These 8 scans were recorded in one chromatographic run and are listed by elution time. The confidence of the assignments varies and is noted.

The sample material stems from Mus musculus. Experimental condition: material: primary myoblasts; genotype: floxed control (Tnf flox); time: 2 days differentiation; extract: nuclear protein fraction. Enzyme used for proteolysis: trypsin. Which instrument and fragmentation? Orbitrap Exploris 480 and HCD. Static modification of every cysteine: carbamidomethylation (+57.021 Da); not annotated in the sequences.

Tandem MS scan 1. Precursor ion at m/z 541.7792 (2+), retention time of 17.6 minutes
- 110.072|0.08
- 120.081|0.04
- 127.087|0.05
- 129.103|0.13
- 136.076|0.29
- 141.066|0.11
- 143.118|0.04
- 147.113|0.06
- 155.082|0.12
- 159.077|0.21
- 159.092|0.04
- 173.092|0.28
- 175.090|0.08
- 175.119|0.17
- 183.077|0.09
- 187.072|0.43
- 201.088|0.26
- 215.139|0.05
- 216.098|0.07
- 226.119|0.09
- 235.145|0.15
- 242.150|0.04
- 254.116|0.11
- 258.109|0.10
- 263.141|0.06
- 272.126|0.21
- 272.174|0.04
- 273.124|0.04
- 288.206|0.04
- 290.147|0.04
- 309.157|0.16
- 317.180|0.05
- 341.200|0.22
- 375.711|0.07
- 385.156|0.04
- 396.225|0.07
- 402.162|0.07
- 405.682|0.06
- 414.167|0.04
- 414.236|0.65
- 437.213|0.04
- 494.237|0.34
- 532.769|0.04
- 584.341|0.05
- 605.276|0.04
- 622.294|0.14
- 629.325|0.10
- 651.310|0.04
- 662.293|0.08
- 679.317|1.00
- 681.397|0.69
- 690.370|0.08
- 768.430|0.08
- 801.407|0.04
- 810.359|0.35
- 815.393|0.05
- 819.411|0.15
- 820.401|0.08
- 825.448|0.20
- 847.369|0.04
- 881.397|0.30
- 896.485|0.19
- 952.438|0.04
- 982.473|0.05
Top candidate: GEAGSPGIPGP[+15.9949]K [0.60] / GEAGSPGIP[+15.9949]GPK [0.10]
The fragments leave the site open.
Observed mass: 1081.544 Da
Matched peaks for the leading candidate: [(129.103, "y1-H2O+"), (147.113, "y1+"), (159.077, "a2+"), (187.072, "b2+"), (216.098, "internal-AGS"), (242.150, "y2-H2O+"), (258.109, "b3+"), (317.180, "y3+"), (341.200, "y7++"), (375.711, "y8-H2O++"), (396.225, "y4-H2O+"), (402.162, "b5+"), (414.236, "y4+"), (532.769, "precursor-H2O++"), (584.341, "y6+"), (651.310, "b8-H2O+"), (681.397, "y7+"), (768.430, "y8+"), (825.448, "y9+"), (896.485, "y10+")]

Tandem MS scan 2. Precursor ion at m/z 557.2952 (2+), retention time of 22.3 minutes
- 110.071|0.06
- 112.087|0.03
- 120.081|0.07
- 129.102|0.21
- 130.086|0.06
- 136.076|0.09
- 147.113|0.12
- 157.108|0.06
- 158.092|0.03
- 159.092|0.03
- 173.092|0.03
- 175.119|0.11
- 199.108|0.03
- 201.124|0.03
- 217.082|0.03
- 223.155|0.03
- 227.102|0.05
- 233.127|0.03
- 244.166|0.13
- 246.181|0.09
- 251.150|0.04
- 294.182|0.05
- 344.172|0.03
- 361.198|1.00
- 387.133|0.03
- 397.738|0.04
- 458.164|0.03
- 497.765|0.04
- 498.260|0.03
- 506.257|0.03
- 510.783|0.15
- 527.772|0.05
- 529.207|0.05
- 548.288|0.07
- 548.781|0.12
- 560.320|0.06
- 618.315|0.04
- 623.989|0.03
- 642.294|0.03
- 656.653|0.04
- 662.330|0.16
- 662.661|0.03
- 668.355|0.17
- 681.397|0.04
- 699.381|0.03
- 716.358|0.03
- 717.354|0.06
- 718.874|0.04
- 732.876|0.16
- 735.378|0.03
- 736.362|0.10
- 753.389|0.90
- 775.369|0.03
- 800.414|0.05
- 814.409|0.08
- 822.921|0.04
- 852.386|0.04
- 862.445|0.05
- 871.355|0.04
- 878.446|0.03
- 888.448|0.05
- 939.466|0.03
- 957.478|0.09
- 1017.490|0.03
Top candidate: RPVEVGDWR [0.40]
Observed mass: 1112.576 Da
Matched peaks: [(112.087, "immonium R-NH3"), (157.108, "y1-H2O+"), (158.092, "y1-NH3+"), (159.092, "immonium W"), (175.119, "y1+"), (233.127, "b4-NH3++"), (344.172, "y2-NH3+"), (361.198, "y2+"), (548.288, "precursor-H2O++"), (548.781, "precursor-NH3++"), (735.378, "b7-H2O+"), (736.362, "b7-NH3+"), (753.389, "b7+"), (939.466, "b8+"), (957.478, "y8+")]

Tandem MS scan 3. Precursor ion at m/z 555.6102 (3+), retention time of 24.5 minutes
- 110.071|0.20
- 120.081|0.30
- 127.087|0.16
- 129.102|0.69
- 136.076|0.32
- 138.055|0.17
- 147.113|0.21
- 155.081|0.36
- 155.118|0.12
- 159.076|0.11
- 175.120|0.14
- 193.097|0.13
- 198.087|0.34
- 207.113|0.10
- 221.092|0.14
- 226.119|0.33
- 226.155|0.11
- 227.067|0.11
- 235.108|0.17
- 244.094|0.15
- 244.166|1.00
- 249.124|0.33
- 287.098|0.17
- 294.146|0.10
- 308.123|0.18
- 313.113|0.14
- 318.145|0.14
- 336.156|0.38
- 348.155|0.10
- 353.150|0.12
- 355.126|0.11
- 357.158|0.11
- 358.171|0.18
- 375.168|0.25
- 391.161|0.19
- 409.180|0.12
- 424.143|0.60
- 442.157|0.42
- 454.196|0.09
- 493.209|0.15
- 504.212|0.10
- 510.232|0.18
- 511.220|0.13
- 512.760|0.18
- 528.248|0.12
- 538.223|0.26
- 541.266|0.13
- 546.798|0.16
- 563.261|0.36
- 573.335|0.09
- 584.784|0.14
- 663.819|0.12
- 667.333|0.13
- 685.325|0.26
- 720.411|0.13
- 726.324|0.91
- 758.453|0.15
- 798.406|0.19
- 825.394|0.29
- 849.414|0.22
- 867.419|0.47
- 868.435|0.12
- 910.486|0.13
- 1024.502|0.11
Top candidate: [+26.0157]-AGAISASGPELEGAGHSK [0.80]
Observed mass: 1663.809 Da
Matched peaks: [(110.071, "immonium H"), (127.087, "a2+"), (129.102, "y1-H2O+"), (147.113, "y1+"), (155.081, "b2+"), (226.119, "b3+"), (512.760, "y10++"), (541.266, "y11++"), (584.784, "y12++"), (663.819, "y14++"), (685.325, "y7+"), (798.406, "y8+"), (849.414, "b10-H2O+"), (867.419, "b10+"), (1024.502, "y10+")]

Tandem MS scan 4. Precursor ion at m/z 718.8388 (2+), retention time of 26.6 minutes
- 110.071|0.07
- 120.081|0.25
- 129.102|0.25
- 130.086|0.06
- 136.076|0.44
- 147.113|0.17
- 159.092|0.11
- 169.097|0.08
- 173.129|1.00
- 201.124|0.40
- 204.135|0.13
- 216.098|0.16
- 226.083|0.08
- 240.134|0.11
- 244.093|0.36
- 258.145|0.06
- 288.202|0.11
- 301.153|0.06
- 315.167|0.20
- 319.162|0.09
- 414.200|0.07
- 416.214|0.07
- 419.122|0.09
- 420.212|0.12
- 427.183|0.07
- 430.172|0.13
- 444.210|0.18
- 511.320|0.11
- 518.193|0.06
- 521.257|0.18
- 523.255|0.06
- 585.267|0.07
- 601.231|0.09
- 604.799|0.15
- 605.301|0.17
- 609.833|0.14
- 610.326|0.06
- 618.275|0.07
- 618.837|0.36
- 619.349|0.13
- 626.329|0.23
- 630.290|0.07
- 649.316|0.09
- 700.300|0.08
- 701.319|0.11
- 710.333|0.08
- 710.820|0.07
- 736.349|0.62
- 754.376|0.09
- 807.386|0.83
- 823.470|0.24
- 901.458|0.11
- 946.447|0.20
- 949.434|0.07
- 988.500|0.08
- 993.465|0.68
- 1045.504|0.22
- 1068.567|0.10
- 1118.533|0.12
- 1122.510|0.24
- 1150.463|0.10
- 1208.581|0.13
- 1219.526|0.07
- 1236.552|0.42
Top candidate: SINEWASQTTDGK [0.99]
Monoisotopic mass: 1435.6579 Da
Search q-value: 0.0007
Observed mass: 1435.663 Da
Termini: one end was not made by the enzyme
Residues whose order the peaks leave open: S1-I2
Matched peaks: [(129.102, "y1-H2O+"), (130.086, "y1-NH3+"), (147.113, "y1+"), (159.092, "immonium W"), (173.129, "a2+"), (201.124, "b2+"), (204.135, "y2+"), (216.098, "internal-SQ"), (226.083, "internal-NE-H2O"), (244.093, "internal-NE"), (301.153, "y3-H2O+"), (315.167, "b3+"), (319.162, "y3+"), (416.214, "a4+"), (420.212, "y4+"), (427.183, "b4-NH3+"), (430.172, "internal-NEW"), (444.210, "b4+"), (521.257, "y5+"), (630.290, "b5+"), (649.316, "y6+"), (736.349, "y7+"), (807.386, "y8+"), (993.465, "y9+"), (1122.510, "y10+"), (1219.526, "y11-NH3+"), (1236.552, "y11+")]

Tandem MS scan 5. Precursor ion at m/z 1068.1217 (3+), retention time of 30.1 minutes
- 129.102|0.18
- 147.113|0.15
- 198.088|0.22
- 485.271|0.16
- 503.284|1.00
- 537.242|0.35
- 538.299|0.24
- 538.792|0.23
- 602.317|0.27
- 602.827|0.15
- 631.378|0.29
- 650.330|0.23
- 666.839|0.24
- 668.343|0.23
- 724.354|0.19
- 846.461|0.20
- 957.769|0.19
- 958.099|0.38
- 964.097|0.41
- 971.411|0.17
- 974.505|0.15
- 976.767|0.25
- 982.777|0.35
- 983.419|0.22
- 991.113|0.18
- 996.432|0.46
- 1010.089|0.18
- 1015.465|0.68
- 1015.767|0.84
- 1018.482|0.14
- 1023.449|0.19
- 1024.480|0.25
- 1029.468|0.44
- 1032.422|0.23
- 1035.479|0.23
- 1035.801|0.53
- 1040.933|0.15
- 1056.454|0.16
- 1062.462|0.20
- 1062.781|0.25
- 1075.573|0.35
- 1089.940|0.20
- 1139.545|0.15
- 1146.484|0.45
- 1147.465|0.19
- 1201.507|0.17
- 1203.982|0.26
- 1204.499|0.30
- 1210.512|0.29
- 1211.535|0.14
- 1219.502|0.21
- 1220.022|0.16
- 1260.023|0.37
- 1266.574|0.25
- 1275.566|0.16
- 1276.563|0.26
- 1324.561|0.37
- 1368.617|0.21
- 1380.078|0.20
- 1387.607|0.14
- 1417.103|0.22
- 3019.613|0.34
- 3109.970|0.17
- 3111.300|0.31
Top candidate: GTGPGGQLQDLDCS[+79.9663]SSDDEGATQNTKPSATK [0.35] / GTGPGGQLQDLDCSS[+79.9663]SDDEGATQNTKPSATK [0.35] / GTGPGGQLQDLDCSSS[+79.9663]DDEGATQNTKPSATK [0.30]
The fragments leave the site open.
Observed mass: 3201.343 Da
Matched peaks for the leading candidate: [(129.102, "y1-H2O+"), (147.113, "y1+"), (198.088, "b3-H2O+"), (485.271, "y5-H2O+"), (503.284, "y5+"), (537.242, "b7-H2O+"), (538.299, "y10++"), (602.317, "y12++"), (631.378, "y6+"), (650.330, "b8-H2O+"), (666.839, "y13++"), (668.343, "b8+"), (724.354, "y14++"), (846.461, "y8+"), (983.419, "y19-H3PO4++"), (996.432, "y28+++"), (1032.422, "y19++"), (1035.479, "precursor-H3PO4+++"), (1040.933, "y20-H3PO4++"), (1062.462, "precursor-NH3+++"), (1075.573, "y10+"), (1089.940, "y20++"), (1139.545, "b12+"), (1146.484, "y21++"), (1203.982, "y22++"), (1275.566, "y24-H3PO4++"), (1324.561, "y24++"), (1380.078, "y25-NH3++"), (1417.103, "y26++")]

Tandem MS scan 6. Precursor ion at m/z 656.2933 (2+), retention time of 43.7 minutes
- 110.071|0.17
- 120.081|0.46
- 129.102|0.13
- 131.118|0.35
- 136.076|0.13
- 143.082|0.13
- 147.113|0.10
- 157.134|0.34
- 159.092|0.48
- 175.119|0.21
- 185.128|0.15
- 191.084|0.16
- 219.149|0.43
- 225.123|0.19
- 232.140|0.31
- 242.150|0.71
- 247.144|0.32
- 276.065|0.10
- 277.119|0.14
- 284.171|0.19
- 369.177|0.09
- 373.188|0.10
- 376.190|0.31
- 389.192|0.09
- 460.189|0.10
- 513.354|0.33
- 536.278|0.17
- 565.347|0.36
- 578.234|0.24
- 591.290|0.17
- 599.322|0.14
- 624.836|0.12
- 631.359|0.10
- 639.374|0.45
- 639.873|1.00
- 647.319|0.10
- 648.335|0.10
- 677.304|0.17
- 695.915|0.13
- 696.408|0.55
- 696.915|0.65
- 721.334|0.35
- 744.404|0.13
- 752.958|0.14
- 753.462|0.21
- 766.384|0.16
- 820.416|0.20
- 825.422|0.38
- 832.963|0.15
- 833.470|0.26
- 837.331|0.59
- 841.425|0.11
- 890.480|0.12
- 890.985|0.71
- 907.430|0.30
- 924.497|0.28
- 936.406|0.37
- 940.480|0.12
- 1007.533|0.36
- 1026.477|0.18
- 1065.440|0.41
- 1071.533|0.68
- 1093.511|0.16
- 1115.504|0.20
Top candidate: VFEVCVCAN[+0.9840]GR [0.95]
Monoisotopic mass: 1310.5747 Da
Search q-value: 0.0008
Observed mass: 1310.572 Da
Residues whose order the peaks leave open: V1-F2, C7-N9
Matched peaks: [(120.081, "immonium F"), (175.119, "y1+"), (219.149, "a2+"), (232.140, "y2+"), (247.144, "b2+"), (376.190, "b3+"), (460.189, "y8-NH3++"), (578.234, "y5+"), (677.304, "y6+"), (837.331, "y7+"), (936.406, "y8+"), (1065.440, "y9+")]

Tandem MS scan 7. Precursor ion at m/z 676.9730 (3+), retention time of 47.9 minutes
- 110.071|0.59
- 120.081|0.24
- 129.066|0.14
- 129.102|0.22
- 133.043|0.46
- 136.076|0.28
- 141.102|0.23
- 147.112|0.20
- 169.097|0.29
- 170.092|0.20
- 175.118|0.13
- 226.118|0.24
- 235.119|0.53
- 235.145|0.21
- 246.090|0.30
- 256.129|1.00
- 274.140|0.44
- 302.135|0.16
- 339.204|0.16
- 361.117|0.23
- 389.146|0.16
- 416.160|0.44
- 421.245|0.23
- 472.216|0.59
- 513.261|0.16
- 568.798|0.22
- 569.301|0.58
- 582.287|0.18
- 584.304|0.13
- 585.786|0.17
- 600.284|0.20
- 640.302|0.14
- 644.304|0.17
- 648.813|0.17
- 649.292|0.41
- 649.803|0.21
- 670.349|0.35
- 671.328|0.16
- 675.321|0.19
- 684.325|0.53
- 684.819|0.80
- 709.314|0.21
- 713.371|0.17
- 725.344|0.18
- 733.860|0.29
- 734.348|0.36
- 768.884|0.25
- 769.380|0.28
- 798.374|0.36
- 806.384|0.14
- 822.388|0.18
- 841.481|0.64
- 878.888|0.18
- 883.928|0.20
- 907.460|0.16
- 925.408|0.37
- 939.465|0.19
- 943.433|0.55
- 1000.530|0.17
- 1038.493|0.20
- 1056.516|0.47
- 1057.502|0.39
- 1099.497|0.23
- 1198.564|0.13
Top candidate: HPHDIIDDINS[-18.0106]GAVECPAS [0.85]
Monoisotopic mass: 2027.9007 Da
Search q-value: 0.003
Observed mass: 2027.897 Da
Residues whose order the peaks leave open: H1-P2, H3-I5, S11-G12, P17-S19
Matched peaks: [(110.071, "immonium H"), (129.066, "internal-GA"), (133.043, "immonium C(cam)"), (141.102, "internal-PA-CO"), (169.097, "internal-PA"), (235.119, "b2+"), (256.129, "y3-H2O+"), (274.140, "y3+"), (416.160, "y4-H2O+"), (472.216, "b8++"), (582.287, "b5-H2O+"), (585.786, "b10++"), (600.284, "b5+"), (648.813, "b12++"), (675.321, "b13-H2O++"), (684.325, "b13++"), (713.371, "b6+"), (725.344, "b14-NH3++"), (733.860, "b14++"), (798.374, "b15++"), (925.408, "b8-H2O+"), (943.433, "b8+"), (1038.493, "b9-H2O+"), (1056.516, "b9+")]

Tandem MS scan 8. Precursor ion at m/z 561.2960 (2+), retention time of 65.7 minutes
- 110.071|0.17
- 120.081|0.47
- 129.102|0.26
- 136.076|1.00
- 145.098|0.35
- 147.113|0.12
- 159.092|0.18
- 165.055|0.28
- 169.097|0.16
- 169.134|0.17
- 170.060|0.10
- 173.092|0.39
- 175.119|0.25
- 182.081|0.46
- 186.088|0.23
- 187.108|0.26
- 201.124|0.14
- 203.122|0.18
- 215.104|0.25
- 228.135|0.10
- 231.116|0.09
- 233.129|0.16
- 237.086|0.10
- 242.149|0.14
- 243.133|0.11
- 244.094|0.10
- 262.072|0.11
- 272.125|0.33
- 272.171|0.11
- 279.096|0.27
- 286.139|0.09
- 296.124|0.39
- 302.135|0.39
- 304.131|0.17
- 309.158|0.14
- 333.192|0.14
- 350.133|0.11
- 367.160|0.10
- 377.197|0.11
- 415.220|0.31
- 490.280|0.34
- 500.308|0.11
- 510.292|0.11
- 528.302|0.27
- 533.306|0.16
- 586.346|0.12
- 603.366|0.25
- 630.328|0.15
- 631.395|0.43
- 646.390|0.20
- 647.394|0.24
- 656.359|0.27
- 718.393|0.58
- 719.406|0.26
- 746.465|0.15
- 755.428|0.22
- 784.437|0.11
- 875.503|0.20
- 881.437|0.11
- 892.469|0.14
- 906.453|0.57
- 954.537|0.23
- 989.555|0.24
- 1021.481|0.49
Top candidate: TAELLQVANY [0.99]
Monoisotopic mass: 1120.5764 Da
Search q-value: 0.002
Observed mass: 1120.577 Da
Termini: one end was not made by the enzyme
Residues whose order the peaks leave open: T1-A2
Matched peaks: [(136.076, "immonium Y"), (145.098, "a2+"), (173.092, "b2+"), (182.081, "y1+"), (279.096, "y2-NH3+"), (296.124, "y2+"), (302.135, "b3+"), (350.133, "y3-NH3+"), (367.160, "y3+"), (415.220, "b4+"), (500.308, "a5+"), (510.292, "b5-H2O+"), (528.302, "b5+"), (656.359, "b6+"), (755.428, "b7+")]